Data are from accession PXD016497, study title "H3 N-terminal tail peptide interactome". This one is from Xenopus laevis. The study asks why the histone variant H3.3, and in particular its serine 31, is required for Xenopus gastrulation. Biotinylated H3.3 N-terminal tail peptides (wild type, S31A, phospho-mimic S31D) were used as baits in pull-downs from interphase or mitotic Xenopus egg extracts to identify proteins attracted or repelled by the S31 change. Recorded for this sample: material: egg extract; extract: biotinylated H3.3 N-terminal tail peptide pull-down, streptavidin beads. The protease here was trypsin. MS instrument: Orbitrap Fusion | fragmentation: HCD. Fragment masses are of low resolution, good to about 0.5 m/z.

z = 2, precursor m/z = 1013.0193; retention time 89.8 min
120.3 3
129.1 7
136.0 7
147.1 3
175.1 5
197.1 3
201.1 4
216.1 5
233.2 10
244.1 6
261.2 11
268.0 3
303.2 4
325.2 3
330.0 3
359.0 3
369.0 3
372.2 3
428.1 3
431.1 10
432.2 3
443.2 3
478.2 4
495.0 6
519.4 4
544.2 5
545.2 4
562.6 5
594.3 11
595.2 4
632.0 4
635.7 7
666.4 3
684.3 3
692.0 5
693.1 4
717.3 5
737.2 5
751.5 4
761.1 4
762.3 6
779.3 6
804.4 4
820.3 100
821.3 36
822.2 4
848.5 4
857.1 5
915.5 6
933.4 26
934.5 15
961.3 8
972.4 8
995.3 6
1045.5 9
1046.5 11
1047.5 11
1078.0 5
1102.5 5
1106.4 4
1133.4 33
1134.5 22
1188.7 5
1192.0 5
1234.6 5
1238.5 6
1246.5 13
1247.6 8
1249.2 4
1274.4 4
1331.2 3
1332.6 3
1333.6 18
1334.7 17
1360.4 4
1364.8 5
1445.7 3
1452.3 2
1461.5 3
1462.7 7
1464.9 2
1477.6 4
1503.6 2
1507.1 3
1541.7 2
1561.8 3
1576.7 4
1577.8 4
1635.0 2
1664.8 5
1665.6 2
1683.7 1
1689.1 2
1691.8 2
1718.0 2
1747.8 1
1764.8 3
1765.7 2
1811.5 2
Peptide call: FLTSDQSLSLLPEYQQR (secure)
Modifications: none; Calculated mass: 2024.0215 Da; Precursor error: +1.3 ppm; Intensity explained: 56%; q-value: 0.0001; Neutral mass: 2024.024 Da; Stretches of unproven order: F1-L2, T3-Q6, P12-E13, Y14-Q15
Labelled peaks: 136.0 = immonium Y, 175.1 = y1, 233.2 = a2, 261.2 = b2, 303.2 = y2, 431.1 = y3 or b4-H2O, 594.3 = y4, 595.2 = y4 iso1, 762.3 = b7-NH3, 779.3 = b7, 820.3 = y6, 821.3 = y6 iso1, 933.4 = y7, 934.5 = y7 iso1, 961.3 = b9-H2O, 1046.5 = y8, 1133.4 = y9, 1134.5 = y9 iso1, 1246.5 = y10, 1247.6 = y10 iso1, 1333.6 = y11, 1334.7 = y11 iso1, 1747.8 = y15-NH3, 1764.8 = y15, 1765.7 = y15 iso1